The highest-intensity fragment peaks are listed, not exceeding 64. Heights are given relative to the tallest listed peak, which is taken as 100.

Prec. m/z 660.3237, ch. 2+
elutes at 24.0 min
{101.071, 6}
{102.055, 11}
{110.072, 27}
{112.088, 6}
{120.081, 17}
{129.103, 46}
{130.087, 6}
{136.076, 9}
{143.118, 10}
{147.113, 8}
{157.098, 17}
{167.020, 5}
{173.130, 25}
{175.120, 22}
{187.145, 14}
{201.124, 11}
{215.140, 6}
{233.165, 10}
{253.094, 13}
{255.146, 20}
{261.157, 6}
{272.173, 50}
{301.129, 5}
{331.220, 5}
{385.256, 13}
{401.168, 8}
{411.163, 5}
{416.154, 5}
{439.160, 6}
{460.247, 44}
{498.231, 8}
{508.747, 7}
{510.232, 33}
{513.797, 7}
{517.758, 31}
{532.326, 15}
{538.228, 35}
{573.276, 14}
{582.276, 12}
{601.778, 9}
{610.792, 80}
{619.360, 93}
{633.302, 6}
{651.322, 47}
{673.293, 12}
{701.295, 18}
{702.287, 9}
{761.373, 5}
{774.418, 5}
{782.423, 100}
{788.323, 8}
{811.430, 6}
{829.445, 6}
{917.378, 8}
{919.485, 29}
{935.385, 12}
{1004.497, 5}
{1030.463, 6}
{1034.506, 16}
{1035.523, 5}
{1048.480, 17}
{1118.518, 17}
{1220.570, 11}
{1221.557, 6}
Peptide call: VGEDHYSFIPR (confident, 99%)
Mods: none; Elemental formula: C60H86N16O18; Calculated monoisotopic mass: 1318.6306 Da; Mass error: +1.7 ppm; Cleavages seen: 10 of 10; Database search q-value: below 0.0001; Precursor neutral mass: 1318.633 Da; Order taken from the database: none
Peak identities: 102.055 E immonium, 110.072 H immonium, 112.088 R-NH3 immonium, 120.081 F immonium, 129.103 a2, 136.076 Y immonium, 157.098 b2, 175.120 y1, 253.094 DH internal, 255.146 y2-NH3, 272.173 y2, 301.129 HY internal, 385.256 y3, 401.168 b4, 439.160 GEDH internal, 460.247 y7^2, 508.747 y8-H2O^2, 510.232 a5, 517.758 y8^2, 532.326 y4, 538.228 b5, 573.276 b10^2, 582.276 y9^2, 601.778 y10-H2O^2, 610.792 y10^2, 619.360 y5, 651.322 parent-H2O^2, 673.293 a6, 701.295 b6, 782.423 y6, 788.323 b7, 917.378 b8-H2O, 919.485 y7, 935.385 b8, 1030.463 b9-H2O, 1034.506 y8, 1048.480 b9, 1220.570 y10

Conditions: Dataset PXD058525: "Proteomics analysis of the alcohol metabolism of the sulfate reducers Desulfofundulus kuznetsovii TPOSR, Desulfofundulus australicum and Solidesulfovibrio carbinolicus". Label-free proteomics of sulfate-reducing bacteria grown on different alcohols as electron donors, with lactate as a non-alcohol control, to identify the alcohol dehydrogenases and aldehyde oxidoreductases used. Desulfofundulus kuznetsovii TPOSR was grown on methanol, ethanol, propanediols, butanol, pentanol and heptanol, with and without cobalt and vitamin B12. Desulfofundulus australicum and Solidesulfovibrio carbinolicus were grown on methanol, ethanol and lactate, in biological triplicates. Conditions of this sample: material: cells; genotype: wild type; treatment: electron donor: methanol; dose: 20 mM; medium: sulfate basal medium with cobalt and vitamin B12; time: mid-exponential phase. The proteins had been digested by trypsin. Spectra from Orbitrap Exploris 480, fragmentation method HCD.